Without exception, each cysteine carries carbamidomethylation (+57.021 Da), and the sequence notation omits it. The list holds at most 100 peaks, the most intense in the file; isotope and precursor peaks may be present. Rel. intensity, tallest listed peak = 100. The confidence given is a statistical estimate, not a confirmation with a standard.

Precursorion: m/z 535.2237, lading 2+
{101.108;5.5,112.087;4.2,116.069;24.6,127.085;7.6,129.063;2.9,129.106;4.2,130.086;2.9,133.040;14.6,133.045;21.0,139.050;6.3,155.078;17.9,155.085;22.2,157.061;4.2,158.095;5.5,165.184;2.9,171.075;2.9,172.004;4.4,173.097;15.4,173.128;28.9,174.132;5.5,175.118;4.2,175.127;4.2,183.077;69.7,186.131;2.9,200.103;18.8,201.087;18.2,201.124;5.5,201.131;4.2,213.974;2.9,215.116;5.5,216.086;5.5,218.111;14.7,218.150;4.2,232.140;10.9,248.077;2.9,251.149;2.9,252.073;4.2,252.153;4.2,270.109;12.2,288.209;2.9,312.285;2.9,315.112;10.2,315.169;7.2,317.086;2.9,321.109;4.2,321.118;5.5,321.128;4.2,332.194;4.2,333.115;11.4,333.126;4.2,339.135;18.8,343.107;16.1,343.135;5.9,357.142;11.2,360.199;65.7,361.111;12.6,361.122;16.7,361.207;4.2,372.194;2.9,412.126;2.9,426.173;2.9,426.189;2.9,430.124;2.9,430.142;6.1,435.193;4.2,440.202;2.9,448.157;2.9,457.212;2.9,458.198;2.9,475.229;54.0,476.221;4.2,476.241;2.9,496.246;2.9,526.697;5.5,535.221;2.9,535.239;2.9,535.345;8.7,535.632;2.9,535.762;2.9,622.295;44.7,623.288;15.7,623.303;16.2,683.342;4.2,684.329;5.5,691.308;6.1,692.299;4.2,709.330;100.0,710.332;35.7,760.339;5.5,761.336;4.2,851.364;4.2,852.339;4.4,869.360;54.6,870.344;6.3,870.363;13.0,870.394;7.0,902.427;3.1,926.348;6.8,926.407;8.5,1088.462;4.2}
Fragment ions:
- 175.118: y1 +R
- 232.140: y2 +G
- 360.199: y4 +GA
- 475.229: y5 +D
- 622.295: y6 +F
- 709.330: y7 +S
- 869.360: y8 +C
- 435.193: y8^2
- 926.407: y9 +G
- 201.087: b2 +(ac)-TG
- 361.122: b3 +C
- 448.157: b4 +S
- 158.095: y1-17
- 215.116: y2-17
- 457.212: y5-18
- 458.198: y5-17
- 691.308: y7-18
- 692.299: y7-17
- 851.364: y8-18
- 852.339: y8-17
- 426.173: y8-18^2
- 183.077: b2-18
- 343.107: b3-18
- 430.142: b4-18
- 116.069: a1
- 173.097: a2
- 333.126: a3
- 526.697: precursor-17^2
- 535.221: precursor^2
- 129.063: internal GA
- 112.087: imm(R-17)
- 133.045: imm(C(cam))
- 361.207: y4 M+1
- 476.241: y5 M+1
- 623.288: y6 M+1
- 623.303: y6 M+1
- 710.332: y7 M+1
- 870.363: y8 M+1
Candidate sequences:
1. (ac)-TGCSFDGAGR, 0.85
Mods: acetylation on the N-terminus
Elemental formula: C42H64N14O17S
Precursor mass error: +3.2 ppm
Matched intensity: 63%
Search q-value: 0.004
Measured neutral mass: 1068.433 Da

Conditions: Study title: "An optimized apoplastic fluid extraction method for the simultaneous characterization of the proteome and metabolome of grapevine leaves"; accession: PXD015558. The sample was prepared from Vitis vinifera. Digested with trypsin. Acquired on TripleTOF 6600.